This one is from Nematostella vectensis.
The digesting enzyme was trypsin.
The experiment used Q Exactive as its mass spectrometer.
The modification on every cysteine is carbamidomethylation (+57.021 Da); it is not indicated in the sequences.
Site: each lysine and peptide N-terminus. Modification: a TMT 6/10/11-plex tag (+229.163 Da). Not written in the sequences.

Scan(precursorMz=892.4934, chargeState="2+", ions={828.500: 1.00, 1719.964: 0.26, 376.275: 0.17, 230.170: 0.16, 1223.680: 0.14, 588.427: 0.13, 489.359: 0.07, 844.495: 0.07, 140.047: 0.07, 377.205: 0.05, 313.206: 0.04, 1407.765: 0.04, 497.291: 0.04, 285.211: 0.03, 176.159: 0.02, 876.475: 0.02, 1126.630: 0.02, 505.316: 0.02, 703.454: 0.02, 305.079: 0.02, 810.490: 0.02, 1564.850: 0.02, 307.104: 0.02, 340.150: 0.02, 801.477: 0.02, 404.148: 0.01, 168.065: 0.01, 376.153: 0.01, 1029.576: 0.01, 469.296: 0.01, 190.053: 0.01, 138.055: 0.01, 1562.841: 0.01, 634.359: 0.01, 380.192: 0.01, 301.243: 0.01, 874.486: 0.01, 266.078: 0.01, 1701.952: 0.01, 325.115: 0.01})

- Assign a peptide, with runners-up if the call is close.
  1. M[+15.9949]PSPPGQPLEEK (90%)

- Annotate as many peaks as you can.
  cleaved tag at 230.170 | y1 at 376.275 | b1 at 377.205 | int PPGQ at 380.192 | b3-64 at 497.291 | y2 at 505.316 | y3 at 634.359 | y5 at 844.495 | b7-64 at 876.475 | y7 at 1029.576 | y8 at 1126.630 | y9 at 1223.680 | y11 at 1407.765

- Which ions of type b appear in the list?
  b1.